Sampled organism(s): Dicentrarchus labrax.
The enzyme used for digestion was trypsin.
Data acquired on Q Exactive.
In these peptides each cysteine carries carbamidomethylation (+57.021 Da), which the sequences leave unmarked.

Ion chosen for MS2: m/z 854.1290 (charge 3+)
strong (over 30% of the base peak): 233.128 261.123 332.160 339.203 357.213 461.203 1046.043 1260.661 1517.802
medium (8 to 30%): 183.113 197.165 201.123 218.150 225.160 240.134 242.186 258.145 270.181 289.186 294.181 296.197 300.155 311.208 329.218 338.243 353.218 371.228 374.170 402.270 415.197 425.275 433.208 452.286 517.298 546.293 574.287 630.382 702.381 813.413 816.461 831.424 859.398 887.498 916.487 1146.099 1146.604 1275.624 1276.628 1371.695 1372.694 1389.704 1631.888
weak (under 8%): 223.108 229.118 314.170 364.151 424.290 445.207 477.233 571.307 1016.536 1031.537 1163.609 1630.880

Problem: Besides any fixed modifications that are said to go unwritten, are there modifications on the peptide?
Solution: No, none to report.

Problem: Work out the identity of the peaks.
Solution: 218.150 y2; 289.186 y3; 402.270 y4; 517.298 y5; 630.382 y6; 816.461 y7; 887.498 y8; 1016.536 y9; 1163.609 y10; 1260.661 y11; 1389.704 y12; 1517.802 y13; 1630.880 y14; 1046.043 y18++; 1146.099 y20++; 270.181 b3; 357.213 b4; 201.123 y2-NH3; 1371.695 y12-H2O; 339.203 b4-H2O; 452.286 b5-H2O; 242.186 a3; 329.218 a4; 229.118 internal-LD; 233.128 internal-PY-CO; 240.134 internal-KE-H2O; 258.145 internal-KE; 261.123 internal-PY; 300.155 internal-DLA; 314.170 internal-AEI; 332.160 internal-PYA; 353.218 internal-EIK-H2O; 364.151 internal-YAE; 371.228 internal-EIK; 374.170 internal-EPF; 415.197 internal-WLD; 445.207 internal-PFEA; 461.203 internal-PYAE; 477.233 internal-YAEI; 574.287 internal-PYAEI; 702.381 internal-PYAEIK; 1146.604 y20++ isotope; 1372.694 y12-H2O isotope; 1631.888 y14 isotope

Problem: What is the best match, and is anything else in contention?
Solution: GVISLPYAEIKEPFEAWLDLAAK - 99%

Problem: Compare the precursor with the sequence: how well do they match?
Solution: The error is +1.1 ppm relative to the theoretical m/z of 854.1281.